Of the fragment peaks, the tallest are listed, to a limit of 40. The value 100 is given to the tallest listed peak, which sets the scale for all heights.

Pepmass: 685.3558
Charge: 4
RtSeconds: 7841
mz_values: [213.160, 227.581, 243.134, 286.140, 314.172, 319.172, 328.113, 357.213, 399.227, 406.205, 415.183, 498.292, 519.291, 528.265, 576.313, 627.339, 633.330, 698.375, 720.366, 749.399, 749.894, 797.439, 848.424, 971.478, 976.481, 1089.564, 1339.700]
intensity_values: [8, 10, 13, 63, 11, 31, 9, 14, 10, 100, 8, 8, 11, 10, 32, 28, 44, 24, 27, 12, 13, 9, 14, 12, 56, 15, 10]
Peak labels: 319.172 [y3], 406.205 [y4], 519.291 [y5], 576.313 [y6], 633.330 [y7], 720.366 [y8], 848.424 [y10], 976.481 [y12], 1089.564 [y13], 1339.700 [y15], 749.399 [y17 2+], 971.478 [y21 2+], 286.140 [b3], 498.292 [b5], 627.339 [b6], 698.375 [b7], 797.439 [b8], 213.160 [internal VL], 243.134 [internal LE], 314.172 [internal LEA], 399.227 [internal ADVL], 415.183 [internal EAVD], 749.894 [y17 2+ M+1]
Matches:
  VADVLEAVDETVSALHIGAGASGGISGSR - 0.99
Modified residues: none
Monoisotopic mass: 2737.3883 Da
Error: +2.1 ppm
Share of listed intensity explained: 93%
Bond coverage: 16 of 28
Protein: Transcriptional regulator, BadM/Rrf2 family (Pden_2958, A1B698)
Organism: Paracoccus denitrificans
Neutral mass: 2737.394 Da
Order not shown by the fragments: V1-D3, V4-L5, D9-V12, S13-A14, L15-H16, G18-A19, G20-A21, G27-R29

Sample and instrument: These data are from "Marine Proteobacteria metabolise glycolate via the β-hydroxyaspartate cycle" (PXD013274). Derived from Paracoccus denitrificans PD1222. Sample details: strain: PD1222; material: cells; time: mid-exponential phase; extract: SDS lysate, tryptic peptides (SP3). The proteins had been digested by trypsin. Instrument: Q Exactive.